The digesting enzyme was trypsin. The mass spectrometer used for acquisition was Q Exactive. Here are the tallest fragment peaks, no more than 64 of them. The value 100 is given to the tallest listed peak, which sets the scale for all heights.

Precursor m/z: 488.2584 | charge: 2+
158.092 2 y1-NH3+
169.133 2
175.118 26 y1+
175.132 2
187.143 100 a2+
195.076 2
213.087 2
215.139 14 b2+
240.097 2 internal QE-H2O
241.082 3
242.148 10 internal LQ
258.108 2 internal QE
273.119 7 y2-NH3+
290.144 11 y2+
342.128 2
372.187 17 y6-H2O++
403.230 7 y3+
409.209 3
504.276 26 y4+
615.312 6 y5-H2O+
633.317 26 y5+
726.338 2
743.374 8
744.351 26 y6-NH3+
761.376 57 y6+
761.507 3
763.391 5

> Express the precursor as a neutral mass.
Computed: 974.502 Da. Method: (m/z − 1.00728) × 2.

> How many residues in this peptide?
The peptide is 8 residues long.

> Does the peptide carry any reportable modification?
Modifications to report: none.

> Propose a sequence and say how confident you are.
TLQETIDR
Confidence: very strong

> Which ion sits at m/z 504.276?
What appears at m/z 504.276 is y4+, namely the last 4 residues (TIDR), charge 1+.

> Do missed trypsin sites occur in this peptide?
None were missed.